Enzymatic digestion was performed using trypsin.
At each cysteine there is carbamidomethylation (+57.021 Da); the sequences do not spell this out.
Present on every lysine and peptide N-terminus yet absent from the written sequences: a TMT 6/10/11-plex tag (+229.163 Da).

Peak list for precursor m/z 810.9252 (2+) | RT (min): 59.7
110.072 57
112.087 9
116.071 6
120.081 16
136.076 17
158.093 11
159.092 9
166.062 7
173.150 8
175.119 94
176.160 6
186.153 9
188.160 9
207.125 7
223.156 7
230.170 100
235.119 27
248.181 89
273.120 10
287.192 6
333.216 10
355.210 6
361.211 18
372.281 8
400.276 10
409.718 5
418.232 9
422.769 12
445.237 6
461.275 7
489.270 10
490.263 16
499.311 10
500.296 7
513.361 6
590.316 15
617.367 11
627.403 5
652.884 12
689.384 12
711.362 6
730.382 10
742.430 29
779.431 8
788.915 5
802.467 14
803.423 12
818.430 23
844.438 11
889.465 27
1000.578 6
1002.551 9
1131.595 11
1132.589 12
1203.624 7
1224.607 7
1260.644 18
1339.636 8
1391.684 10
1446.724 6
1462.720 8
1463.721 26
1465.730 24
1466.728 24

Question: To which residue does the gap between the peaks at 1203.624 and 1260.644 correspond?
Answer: Measured gap 57.020 versus residue mass 57.021: a match to glycine (G).

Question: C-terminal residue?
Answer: That is arginine (R).

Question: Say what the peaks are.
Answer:
175.12  y1 +R
490.26  y4 +TVD
803.42  y7 +AIE
1132.59  y10 +TVE
1203.62  y11 +A
1260.64  y12 +G
361.21  b1 +M
418.23  b2 +G
489.27  b3 +A
590.32  b4 +T
689.38  b5 +V
818.43  b6 +E
889.47  b7 +A
1002.55  b8 +I
1131.60  b9 +E
1446.72  b12 +TVD
158.09  y1-NH3
273.12  y2-NH3
333.22  a1
461.28  a3
112.09  immonium R-NH3
230.17  tag ion

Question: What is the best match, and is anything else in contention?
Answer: {"MGATVEAIETVDR": "very high, 99%"}

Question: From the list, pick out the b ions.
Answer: b1, b2, b3, b4, b5, b6, b7, b8, b9 and b12.

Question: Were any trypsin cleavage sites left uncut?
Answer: No, none.

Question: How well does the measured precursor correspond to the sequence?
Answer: We calculate m/z 810.9269, so the error is -2.0 ppm.